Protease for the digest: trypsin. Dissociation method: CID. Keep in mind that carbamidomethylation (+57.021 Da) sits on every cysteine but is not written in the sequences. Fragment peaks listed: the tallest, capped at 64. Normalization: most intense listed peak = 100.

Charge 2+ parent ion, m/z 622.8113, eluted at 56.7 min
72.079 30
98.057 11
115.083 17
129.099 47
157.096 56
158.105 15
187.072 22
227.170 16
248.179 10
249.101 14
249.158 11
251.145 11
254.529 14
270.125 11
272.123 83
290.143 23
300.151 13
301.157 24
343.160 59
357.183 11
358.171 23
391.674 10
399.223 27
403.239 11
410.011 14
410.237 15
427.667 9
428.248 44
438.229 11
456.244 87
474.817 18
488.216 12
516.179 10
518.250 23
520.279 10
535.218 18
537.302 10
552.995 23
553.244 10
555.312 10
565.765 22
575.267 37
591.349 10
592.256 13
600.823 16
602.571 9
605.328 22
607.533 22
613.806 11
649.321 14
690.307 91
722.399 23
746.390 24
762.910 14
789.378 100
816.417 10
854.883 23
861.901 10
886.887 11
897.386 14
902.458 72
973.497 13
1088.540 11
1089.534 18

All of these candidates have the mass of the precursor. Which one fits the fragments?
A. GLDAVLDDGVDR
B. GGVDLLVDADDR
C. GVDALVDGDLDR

Which one? C, GVDALVDGDLDR. The counts of b and y ions that match are 4 for A, 3 for B and 13 for C.

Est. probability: 0.99
Explained peaks:
immonium V	72.079
b2	157.096
internal DA	187.072
b3	272.123
y2	290.143
b4	343.160
internal VDAL	399.223
a5	428.248
b5-H2O	438.229
b5	456.244
y4	518.250
b6-H2O	537.302
b6	555.312
y5	575.267
p-H2O²⁺	613.806
y6	690.307
y7	789.378
y8	902.458
y9	973.497
y10	1088.540